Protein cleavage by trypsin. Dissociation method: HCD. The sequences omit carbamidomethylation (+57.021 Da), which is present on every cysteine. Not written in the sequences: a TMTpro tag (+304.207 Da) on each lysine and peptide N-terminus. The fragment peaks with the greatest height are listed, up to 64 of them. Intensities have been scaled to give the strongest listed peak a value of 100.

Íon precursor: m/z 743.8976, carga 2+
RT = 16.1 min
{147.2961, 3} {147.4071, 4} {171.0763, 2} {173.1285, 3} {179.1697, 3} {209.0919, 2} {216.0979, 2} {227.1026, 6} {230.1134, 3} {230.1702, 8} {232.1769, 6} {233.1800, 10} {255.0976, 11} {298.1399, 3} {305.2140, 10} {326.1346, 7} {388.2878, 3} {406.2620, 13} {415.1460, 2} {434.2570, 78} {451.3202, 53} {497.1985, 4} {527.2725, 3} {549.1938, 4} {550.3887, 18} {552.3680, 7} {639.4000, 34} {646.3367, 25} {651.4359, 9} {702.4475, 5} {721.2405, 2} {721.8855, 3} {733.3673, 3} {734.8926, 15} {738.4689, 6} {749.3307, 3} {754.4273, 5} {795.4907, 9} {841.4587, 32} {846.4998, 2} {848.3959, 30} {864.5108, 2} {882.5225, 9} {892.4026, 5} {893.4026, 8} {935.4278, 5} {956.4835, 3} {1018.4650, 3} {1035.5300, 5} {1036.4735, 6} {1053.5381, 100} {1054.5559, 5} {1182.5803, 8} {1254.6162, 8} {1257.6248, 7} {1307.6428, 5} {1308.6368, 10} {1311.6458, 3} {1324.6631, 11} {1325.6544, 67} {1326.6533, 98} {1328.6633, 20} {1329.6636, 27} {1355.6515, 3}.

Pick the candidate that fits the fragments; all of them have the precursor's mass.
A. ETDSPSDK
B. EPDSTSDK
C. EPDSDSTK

Candidate C. The counts of b and y ions that match are 5 for A, 10 for B and 14 for C.

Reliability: confident
What each peak is: intact tag 305.2140, a1 406.2620, internal-PDSD 415.1460, b1 434.2570, y1 451.3202, y7++ 527.2725, y2 552.3680, y3 639.4000, b3 646.3367, b4 733.3673, precursor-H2O++ 734.8926, y4 754.4273, y5 841.4587, b5 848.3959, b6 935.4278, y6 956.4835, b7-H2O 1018.4650, y7-H2O 1035.5300, b7 1036.4735, y7 1053.5381